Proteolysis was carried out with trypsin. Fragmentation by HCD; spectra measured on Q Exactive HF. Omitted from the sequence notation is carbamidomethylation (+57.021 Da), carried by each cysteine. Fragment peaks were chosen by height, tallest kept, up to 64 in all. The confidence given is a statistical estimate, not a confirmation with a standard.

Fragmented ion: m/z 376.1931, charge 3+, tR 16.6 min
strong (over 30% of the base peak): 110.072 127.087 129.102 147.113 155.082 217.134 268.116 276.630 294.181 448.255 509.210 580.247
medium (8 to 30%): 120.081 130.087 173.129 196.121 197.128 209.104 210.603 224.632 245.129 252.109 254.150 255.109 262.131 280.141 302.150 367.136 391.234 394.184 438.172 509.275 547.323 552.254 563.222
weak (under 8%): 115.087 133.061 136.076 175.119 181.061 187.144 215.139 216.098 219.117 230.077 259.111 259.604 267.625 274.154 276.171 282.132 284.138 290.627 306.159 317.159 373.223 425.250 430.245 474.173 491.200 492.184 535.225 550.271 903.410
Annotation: y1 = 147.113 | y2 = 294.181 | y3 = 391.234 | y3^2+ = 196.121 | y4 = 448.255 | y4^2+ = 224.632 | y5 = 547.323 | b3 = 280.141 | b4 = 394.184 | b5 = 509.210 | b5^2+ = 255.109 | b6 = 580.247 | b6^2+ = 290.627 | y1-18 = 129.102 | y1-17 = 130.087 | y2-18 = 276.171 | y3-18 = 373.223 | y4-18 = 430.245 | b3-18 = 262.131 | b5-18 = 491.200 | b5-17 = 492.184 | b6-17 = 563.222 | a2 = 115.087 | a6 = 552.254 | int. GP-28 = 127.087 | int. GP = 155.082 | int. AH = 209.104 | int. PF-28 = 217.134 | int. ND = 230.077 | int. PF = 245.129 | int. HN = 252.109 | int. VGP = 254.150 | int. GPF = 302.150 | int. HND = 367.136 | int. AHND = 438.172 | H immonium = 110.072 | F immonium = 120.081
Matches:
1. AAHNDAVGPFK [0.99]
Modified residues: none; Formula: C50H75N15O15; Theoretical neutral mass: 1125.5567 Da; Precursor error: +0.7 ppm; Cleavages seen: 8 of 10; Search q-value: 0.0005; Residues whose order the peaks leave open: A1-H3